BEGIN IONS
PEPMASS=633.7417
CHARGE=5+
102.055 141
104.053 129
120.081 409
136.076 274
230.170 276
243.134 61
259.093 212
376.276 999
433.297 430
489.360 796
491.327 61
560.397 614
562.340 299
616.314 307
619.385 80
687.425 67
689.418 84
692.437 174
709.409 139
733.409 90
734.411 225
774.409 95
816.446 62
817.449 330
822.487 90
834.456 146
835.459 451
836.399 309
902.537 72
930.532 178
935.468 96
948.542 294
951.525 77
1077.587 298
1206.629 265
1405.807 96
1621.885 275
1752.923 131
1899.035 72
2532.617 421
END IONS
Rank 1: [TMT6plex]-AAEDYGVIK[TMT6plex]TDMFQTVDLFEGK[TMT6plex] - high
PTMs: a TMT 6/10/11-plex tag on the N-terminus, a TMT 6/10/11-plex tag on K9 and a TMT 6/10/11-plex tag on K22 | Calculated monoisotopic mass: 3163.6720 Da | Mass error: +0.0 ppm | Bonds covered: 11 of 21 | Protein match: Transgelin (TAGLN, Q01995) | Position in protein: 100-121
Marked peaks: 102.055 is E immonium, 104.053 is M immonium, 120.081 is F immonium, 136.076 is Y immonium, 230.170 is intact tag, 376.276 is y1, 433.297 is y2, 562.340 is y3, 616.314 is b4, 687.425 is internal IK[TMT6plex]TD, 709.409 is y4, 822.487 is y5, 836.399 is b6, 935.468 is b7, 1405.807 is b9, 1621.885 is b11, 1752.923 is b12

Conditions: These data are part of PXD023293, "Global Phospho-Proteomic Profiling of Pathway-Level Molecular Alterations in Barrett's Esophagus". Sample from Homo sapiens. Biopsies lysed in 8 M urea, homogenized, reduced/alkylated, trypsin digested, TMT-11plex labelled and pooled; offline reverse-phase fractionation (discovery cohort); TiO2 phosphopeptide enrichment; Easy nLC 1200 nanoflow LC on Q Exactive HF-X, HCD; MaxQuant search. The sample: material: esophageal biopsy; multiplexed: Barrett's esophagus, paired adjacent normal and non-Barrett's control biopsies. Enzyme used for proteolysis: trypsin. Measured on Q Exactive HF-X. These are deconvoluted peaks, so an ion of higher charge, the precursor included, can appear at its 1+ m/z.